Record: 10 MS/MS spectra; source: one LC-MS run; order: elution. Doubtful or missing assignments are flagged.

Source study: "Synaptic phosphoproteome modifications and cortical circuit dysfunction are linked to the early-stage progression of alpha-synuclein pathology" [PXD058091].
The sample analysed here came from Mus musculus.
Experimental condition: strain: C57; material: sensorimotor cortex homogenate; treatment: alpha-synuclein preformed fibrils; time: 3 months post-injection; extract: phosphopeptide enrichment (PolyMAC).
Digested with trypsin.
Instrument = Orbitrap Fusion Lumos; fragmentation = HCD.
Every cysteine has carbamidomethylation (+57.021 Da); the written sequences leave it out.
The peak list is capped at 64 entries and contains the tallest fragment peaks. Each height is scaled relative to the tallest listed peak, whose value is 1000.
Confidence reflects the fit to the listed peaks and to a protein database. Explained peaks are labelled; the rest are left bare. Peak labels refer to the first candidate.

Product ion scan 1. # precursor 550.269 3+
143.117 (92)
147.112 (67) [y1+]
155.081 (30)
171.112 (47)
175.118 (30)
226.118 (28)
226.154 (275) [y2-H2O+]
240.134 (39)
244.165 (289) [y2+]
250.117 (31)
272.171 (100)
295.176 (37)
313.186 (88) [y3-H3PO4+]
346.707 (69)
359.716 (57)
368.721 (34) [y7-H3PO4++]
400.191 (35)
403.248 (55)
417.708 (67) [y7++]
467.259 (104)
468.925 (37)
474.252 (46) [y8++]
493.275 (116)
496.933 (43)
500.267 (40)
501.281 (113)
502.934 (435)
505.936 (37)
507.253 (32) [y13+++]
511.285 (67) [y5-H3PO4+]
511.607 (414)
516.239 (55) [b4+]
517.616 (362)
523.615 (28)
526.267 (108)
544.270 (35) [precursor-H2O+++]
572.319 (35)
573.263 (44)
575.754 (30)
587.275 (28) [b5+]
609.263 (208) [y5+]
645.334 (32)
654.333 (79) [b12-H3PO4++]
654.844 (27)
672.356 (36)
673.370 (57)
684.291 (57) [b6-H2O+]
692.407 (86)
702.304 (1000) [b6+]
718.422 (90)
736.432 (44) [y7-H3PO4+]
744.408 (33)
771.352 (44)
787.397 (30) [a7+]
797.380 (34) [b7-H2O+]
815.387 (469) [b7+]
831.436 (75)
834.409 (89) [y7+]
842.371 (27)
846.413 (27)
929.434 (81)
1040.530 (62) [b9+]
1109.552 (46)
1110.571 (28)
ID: ERTEADLPKPTS[Phospho]PK
Assignment confidence: fairly confident
Bonds covered: 8 of 13
Neutral mass: 1647.785 Da

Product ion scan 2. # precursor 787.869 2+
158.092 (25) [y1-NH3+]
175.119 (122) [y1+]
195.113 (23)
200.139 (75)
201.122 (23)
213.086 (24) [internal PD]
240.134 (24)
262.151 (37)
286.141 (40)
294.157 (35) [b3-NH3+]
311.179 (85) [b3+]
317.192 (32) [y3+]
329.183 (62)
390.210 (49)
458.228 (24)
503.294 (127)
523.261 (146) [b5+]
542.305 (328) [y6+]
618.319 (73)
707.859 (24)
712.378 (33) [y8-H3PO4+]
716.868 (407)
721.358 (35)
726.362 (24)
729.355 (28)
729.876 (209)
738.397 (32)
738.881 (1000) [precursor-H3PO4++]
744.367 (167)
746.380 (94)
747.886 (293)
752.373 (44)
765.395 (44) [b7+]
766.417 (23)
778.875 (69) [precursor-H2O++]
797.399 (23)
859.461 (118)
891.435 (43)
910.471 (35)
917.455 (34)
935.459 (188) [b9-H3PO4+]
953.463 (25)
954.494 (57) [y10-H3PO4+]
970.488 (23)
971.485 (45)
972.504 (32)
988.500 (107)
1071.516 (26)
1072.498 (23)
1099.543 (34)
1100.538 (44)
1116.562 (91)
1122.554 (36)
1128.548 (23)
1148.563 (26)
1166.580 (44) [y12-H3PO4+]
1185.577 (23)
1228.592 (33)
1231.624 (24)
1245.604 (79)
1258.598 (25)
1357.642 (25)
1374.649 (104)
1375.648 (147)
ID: GPRPDLETS[Phospho]PGAAAR
Assignment confidence: fairly confident
Other possibilities: GPRPDLET[Phospho]SPGAAAR (doubtful)
Bonds covered: 6 of 14
From protein: Capping protein, Arp2/3 and myosin-I linker protein 2 (Carmil2, Q3V3V9)
Neutral mass: 1573.723 Da
Probably mixed in: AKEEQELQDIQSR/2 at m/z 787.39, with b2+ 200.139, y2+ 262.151, b3+ 329.183, y3+ 390.210, y4+ 503.294, y5+ 618.319, y6+ 746.380, y7+ 859.461, y8+ 988.500, y9+ 1116.562, y10+ 1245.604, y11+ 1374.649

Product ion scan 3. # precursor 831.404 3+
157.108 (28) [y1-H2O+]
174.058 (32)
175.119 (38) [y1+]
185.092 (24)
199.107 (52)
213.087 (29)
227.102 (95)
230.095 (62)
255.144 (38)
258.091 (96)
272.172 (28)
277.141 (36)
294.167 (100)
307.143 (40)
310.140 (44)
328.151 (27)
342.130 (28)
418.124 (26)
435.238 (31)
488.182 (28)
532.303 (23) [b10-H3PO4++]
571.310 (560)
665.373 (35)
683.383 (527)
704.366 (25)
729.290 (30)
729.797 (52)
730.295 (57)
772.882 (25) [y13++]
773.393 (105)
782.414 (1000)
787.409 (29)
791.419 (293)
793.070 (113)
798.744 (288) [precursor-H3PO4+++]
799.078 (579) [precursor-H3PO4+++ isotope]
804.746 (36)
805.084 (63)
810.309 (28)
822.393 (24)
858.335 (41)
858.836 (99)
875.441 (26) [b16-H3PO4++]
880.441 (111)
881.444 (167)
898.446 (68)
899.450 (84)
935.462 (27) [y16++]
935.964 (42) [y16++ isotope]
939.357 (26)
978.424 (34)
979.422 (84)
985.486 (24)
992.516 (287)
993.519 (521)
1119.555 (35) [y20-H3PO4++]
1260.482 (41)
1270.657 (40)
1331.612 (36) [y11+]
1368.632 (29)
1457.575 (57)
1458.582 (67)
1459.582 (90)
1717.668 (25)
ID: RTVS[Phospho]VPVEGRPHGEHEYHLGR
Assignment confidence: tentative
Other possibilities: RT[Phospho]VSVPVEGRPHGEHEYHLGR (tentative)
From protein: Ras/Rap GTPase-activating protein SynGAP (Syngap1, F6SEU4)
Neutral mass: 2491.190 Da

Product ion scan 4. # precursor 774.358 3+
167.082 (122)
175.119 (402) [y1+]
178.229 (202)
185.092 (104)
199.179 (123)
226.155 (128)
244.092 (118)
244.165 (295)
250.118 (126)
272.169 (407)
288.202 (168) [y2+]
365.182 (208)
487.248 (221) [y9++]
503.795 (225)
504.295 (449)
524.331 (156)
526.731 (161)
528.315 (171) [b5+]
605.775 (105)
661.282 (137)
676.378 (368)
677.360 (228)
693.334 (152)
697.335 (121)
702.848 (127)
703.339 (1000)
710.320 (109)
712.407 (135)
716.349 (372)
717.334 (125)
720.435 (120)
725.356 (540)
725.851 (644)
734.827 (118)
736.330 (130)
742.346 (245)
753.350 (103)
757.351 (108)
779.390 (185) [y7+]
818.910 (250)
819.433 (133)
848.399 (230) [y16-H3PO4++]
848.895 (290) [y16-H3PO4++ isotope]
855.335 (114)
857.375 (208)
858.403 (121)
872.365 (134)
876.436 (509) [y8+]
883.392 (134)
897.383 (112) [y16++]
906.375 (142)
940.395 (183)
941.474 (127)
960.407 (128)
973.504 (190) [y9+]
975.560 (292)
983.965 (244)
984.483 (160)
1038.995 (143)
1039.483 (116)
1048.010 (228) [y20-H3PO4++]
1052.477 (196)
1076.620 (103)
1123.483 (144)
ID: KAQLSPPSDQES[Phospho]PPSSETSIR
Assignment confidence: leaning
Other possibilities: KAQLSPPS[Phospho]DQESPPSSETSIR (doubtful)
From protein: Chloride channel protein 2 (Clcn2, Q9R0A1)
Neutral mass: 2320.052 Da

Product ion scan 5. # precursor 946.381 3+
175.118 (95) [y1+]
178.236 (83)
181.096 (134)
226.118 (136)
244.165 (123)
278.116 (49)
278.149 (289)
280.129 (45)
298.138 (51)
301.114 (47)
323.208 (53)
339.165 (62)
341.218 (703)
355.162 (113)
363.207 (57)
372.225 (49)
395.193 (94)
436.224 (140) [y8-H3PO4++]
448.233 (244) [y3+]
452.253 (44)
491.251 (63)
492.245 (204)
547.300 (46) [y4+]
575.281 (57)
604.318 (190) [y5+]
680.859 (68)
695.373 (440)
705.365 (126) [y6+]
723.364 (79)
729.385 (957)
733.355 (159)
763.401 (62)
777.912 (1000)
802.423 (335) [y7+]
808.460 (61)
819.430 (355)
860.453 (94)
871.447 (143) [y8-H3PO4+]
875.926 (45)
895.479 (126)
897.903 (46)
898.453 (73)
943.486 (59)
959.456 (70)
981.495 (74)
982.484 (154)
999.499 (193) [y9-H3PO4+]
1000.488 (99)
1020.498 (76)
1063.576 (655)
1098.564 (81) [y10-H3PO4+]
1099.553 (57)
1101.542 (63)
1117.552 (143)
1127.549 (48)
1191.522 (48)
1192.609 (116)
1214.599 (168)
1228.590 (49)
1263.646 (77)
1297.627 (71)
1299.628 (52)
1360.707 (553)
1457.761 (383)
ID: MGSDGESDQASGTSSDEVQS[Phospho]PTGVCLR
Assignment confidence: fairly confident
Bonds covered: 6 of 26
From protein: Cyclin-dependent kinase 17 (Cdk17, Q8K0D0)
Neutral mass: 2836.121 Da

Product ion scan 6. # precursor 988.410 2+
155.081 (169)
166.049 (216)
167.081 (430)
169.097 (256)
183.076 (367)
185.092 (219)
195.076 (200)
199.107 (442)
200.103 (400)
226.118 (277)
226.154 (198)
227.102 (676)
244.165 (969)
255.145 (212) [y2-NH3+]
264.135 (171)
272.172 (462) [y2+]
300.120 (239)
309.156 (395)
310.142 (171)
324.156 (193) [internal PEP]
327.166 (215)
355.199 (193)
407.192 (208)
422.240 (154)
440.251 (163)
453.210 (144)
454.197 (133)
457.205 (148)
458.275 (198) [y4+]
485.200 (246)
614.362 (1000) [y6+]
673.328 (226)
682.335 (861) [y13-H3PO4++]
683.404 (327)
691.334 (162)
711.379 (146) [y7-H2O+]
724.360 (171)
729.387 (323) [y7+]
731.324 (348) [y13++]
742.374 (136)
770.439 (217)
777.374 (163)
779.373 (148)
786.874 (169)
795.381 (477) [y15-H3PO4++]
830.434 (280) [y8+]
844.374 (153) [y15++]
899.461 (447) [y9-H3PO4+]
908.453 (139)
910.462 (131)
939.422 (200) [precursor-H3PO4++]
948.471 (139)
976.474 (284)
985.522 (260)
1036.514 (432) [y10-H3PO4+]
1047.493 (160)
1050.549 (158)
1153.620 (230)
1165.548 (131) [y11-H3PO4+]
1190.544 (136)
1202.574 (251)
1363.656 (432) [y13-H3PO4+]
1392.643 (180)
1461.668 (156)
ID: [Acetyl]-MDPEPTEHS[Phospho]TDGVSVPR
Assignment confidence: fairly confident
Bonds covered: 7 of 16
From protein: Isoform 2 of Amino acid transporter heavy chain SLC3A2 (Slc3a2, P10852-2)
Neutral mass: 1974.805 Da

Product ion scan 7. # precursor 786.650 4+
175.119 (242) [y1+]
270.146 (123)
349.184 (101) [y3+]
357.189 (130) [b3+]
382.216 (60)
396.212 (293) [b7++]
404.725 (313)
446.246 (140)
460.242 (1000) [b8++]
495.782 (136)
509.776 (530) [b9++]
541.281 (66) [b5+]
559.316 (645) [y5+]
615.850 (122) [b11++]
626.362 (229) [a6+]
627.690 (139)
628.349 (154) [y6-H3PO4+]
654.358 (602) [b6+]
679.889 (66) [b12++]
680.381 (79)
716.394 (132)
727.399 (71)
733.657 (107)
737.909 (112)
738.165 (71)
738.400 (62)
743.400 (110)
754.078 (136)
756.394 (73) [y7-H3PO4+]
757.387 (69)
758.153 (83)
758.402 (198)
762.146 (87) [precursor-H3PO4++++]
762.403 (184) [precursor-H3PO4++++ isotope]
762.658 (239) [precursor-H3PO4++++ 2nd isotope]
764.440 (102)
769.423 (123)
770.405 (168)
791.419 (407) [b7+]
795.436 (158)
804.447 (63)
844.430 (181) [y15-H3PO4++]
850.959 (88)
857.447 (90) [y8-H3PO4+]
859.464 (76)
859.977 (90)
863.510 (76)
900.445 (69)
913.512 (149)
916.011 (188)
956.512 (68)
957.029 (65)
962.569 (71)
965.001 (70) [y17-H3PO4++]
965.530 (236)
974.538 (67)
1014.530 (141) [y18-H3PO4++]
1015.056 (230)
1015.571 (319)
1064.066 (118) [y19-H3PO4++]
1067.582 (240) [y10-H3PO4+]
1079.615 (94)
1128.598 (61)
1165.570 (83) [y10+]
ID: RAEPSLHQVVLQPSRLS[Phospho]PLTQS[Phospho]PLSSR
Assignment confidence: leaning
Other possibilities: RAEPSLHQVVLQPS[Phospho]RLSPLTQS[Phospho]PLSSR (doubtful)
From protein: Protein turtle homolog B (Igsf9b, E9PZ19)
Neutral mass: 3142.571 Da

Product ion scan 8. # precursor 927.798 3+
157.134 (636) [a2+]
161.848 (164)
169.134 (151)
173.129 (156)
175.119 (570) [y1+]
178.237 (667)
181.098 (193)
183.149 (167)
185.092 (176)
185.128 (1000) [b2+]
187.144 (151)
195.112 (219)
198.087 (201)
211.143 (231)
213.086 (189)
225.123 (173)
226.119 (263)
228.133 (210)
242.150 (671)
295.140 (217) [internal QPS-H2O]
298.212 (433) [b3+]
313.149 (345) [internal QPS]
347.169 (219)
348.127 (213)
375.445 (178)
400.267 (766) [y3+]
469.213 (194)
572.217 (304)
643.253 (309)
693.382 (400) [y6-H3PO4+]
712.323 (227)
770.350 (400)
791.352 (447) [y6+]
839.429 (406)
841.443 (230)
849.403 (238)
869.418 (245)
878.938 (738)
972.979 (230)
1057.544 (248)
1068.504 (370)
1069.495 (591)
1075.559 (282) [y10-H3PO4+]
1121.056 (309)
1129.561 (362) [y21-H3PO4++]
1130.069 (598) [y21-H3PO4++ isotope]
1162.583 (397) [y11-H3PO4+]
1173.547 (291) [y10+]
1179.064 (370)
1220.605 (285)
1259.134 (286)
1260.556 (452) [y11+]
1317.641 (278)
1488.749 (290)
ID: ALIQPSQCSPLVNISGPLDHSS[Phospho]PKR
Assignment confidence: leaning
Other possibilities: ALIQPSQCSPLVNISGPLDHS[Phospho]SPKR (doubtful)
From protein: Voltage-gated inwardly rectifying potassium channel KCNH7 (Kcnh7, Q9ER47)
Neutral mass: 2780.372 Da

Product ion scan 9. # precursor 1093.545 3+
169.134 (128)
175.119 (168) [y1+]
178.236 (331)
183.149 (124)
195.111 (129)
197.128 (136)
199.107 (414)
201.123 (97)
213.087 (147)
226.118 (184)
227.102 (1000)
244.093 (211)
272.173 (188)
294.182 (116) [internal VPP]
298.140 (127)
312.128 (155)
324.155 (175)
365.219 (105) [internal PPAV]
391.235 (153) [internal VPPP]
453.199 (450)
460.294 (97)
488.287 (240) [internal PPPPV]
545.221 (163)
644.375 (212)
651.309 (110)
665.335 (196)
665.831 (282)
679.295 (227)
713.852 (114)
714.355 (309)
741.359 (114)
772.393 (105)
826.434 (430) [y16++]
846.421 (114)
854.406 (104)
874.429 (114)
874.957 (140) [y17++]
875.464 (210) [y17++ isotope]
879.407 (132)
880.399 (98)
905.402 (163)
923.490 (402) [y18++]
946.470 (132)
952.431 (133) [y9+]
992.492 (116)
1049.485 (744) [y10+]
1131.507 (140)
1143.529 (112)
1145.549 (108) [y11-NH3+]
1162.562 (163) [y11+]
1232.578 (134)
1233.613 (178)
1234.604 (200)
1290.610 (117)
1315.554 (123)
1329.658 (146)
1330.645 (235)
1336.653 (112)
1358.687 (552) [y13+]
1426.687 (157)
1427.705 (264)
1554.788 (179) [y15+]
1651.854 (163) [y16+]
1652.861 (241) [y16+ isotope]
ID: VSTETSS[Phospho]PLSPPAVPPPPVPVLPGTSSSQTER
Assignment confidence: doubtful
Other possibilities: VS[Phospho]TETSSPLSPPAVPPPPVPVLPGTSSSQTER (doubtful); VSTETSSPLS[Phospho]PPAVPPPPVPVLPGTSSSQTER (doubtful); VSTETS[Phospho]SPLSPPAVPPPPVPVLPGTSSSQTER (doubtful)
Neutral mass: 3277.613 Da

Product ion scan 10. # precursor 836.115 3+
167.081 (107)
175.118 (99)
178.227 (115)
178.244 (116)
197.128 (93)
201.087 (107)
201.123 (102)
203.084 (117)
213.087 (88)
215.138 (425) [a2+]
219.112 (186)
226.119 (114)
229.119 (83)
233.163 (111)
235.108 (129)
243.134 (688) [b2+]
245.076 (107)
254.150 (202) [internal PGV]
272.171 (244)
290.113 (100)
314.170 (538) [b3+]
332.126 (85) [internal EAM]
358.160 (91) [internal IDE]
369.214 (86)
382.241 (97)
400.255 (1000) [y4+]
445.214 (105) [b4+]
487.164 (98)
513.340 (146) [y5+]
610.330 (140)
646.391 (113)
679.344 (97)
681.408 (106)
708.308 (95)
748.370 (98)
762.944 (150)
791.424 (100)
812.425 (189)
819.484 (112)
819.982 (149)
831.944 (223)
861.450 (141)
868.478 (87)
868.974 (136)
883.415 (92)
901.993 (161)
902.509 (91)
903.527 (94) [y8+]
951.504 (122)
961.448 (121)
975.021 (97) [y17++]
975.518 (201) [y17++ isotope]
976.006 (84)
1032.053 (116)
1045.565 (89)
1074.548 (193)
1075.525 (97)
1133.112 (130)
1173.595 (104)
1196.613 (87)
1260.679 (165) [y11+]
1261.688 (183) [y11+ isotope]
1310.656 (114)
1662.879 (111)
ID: LEAMLFAIDEINKDNYLLPGVK
Assignment confidence: fairly confident
Bonds covered: 8 of 21
From protein: Metabotropic glutamate receptor 3 (Grm3, Q9QYS2)
Neutral mass: 2505.323 Da